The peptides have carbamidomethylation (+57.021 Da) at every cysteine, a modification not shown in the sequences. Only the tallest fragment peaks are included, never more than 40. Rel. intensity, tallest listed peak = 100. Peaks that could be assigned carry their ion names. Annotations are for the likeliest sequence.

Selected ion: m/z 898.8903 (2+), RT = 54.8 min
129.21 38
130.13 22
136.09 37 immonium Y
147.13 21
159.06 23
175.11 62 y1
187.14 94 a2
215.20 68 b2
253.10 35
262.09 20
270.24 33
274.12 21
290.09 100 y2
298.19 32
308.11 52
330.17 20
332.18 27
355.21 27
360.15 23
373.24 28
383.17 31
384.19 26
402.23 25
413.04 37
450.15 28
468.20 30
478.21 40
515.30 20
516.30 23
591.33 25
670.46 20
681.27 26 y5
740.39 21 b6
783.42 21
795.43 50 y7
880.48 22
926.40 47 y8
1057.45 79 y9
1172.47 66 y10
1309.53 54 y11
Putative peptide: TLLCHDMMGGYLDDR
How sure: 0.99
Monoisotopic mass: 1795.7692 Da; Mass error: -1.7 ppm; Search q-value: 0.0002

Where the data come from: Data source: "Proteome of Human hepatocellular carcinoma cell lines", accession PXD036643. In terms of species, the sample is from Homo sapiens. Experimental condition: run type: fraction series; strain: HCCLM3; material: cultured cells; health: hepatocellular carcinoma; medium: DMEM with 10% fetal bovine serum; extract: whole-cell lysate tryptic peptides, high-pH reversed-phase fractionated; fraction: 4. Digested with trypsin. Fragmentation by HCD; spectra measured on Q Exactive HF. Fragment tolerance: 0.5 m/z.